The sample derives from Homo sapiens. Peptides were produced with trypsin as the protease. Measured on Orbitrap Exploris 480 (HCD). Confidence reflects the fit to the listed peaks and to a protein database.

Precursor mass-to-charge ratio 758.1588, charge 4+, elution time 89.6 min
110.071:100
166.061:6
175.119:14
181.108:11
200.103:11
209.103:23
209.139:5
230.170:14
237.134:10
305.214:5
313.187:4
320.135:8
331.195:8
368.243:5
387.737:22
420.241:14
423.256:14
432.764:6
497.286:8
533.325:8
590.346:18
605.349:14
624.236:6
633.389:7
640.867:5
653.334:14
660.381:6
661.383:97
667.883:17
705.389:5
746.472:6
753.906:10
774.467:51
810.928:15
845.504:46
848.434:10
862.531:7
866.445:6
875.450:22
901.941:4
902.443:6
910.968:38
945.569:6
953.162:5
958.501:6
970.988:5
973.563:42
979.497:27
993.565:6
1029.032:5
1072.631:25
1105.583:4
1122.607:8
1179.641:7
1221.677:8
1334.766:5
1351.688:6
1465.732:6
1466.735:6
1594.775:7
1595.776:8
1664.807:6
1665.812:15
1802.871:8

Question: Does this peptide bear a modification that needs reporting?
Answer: Yes. Mods: a TMTpro tag on the N-terminus and a TMTpro tag on K21.

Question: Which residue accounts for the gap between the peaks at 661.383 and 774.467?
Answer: The distance between the peaks is 113.084, which fits the residue mass of leucine or isoleucine (L/I), 113.084.

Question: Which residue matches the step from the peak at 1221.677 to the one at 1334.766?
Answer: gap=113.089; residue=leucine or isoleucine (L/I); residue mass=113.084

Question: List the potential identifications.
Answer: (+304.21)-DLGALAQVHAENGDIVEEEQK(+304.21)R [99%]

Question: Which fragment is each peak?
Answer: 110.07 [imm(H)] | 175.12 [y_1] | 181.11 [int HA-CO] | 200.10 [int AQ] | 209.10 [int HA] | 209.14 [int VH-CO] | 237.13 [int VH] | 305.21 [whole tag] | 313.19 [int LAQ] | 368.24 [y_3++] | 420.24 [b_1] | 432.76 [y_4++] | 497.29 [y_5++] | 533.33 [b_2] | 590.35 [b_3] | 605.35 [b_9++] | 633.39 [a_4] | 640.87 [b_10++] | 653.33 [y_14+++] | 661.38 [b_4] | 667.88 [y_8++] | 705.39 [b_11++] | 746.47 [a_5] | 753.91 [y_10++] | 774.47 [b_5] | 810.93 [y_11++] | 845.50 [b_6] | 848.43 [b_14++] | 866.45 [y_12-H2O++] | 875.45 [y_12++] | 910.97 [y_13++] | 945.57 [a_7] | 970.99 [y_14-NH3++] | 973.56 [b_7] | 979.50 [y_14++] | 993.57 [y_5] | 1029.03 [y_15++] | 1072.63 [b_8] | 1105.58 [y_6-NH3] | 1122.61 [y_6] | 1221.68 [y_7] | 1334.77 [y_8]

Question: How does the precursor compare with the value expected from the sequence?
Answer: Theory gives m/z 758.1591; the error is then -0.5 ppm.

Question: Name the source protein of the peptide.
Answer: Dihydropyrimidinase-related protein 4 (DPYSL4, O14531), residues 190 to 211.

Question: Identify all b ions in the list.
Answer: b1, b2, b3, b4, b5, b6, b7, b8, b9, b10, b11 and b14.

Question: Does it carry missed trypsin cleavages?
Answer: The number of missed sites is 1: after K21.